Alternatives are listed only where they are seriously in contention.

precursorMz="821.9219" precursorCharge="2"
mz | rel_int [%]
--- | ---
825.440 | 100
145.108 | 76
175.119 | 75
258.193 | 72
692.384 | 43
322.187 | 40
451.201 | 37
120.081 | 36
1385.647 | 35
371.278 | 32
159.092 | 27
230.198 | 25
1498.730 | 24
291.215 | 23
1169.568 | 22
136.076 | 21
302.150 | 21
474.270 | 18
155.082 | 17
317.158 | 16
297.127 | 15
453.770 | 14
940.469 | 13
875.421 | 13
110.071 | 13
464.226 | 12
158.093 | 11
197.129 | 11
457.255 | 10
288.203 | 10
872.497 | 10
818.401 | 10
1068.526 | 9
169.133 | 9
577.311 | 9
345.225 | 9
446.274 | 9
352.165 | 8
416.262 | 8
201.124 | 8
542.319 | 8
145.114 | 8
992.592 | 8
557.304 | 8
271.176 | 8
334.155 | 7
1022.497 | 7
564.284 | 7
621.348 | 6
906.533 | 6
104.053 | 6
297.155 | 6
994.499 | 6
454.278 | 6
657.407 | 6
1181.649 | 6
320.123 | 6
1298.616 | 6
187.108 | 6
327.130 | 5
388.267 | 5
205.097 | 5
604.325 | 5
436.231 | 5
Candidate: [iTRAQ4plex]-ISETQDGFFWLR, probability 0.99
Precursor error: +1.2 ppm; Bond coverage: 11 of 11; Species: Mus musculus; Precursor neutral mass: 1641.829 Da; Order taken from the database: none
Fragment annotation: 120.081 -> imm(F), 145.108 -> cleaved tag, 158.093 -> y1-NH3, 159.092 -> imm(W), 175.119 -> y1, 205.097 -> GF internal, 230.198 -> a1, 258.193 -> b1, 271.176 -> y2-NH3, 288.203 -> y2, 320.123 -> DGF internal, 334.155 -> FW internal, 345.225 -> b2, 352.165 -> GFF internal, 446.274 -> a3, 457.255 -> y3-NH3, 474.270 -> b3, 557.304 -> b4-H2O, 604.325 -> y4-NH3, 621.348 -> y4, 818.401 -> b6, 825.440 -> y6, 875.421 -> b7, 940.469 -> y7, 994.499 -> a8, 1022.497 -> b8, 1068.526 -> y8, 1169.568 -> b9, 1298.616 -> y10, 1385.647 -> y11

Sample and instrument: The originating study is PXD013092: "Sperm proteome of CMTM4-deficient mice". Origin (species): Mus musculus. Experimental condition: material: sperm; itraq mix: Cmtm4 knockout and wild type. Digestion of the proteins employed trypsin. Instrument = Q Exactive.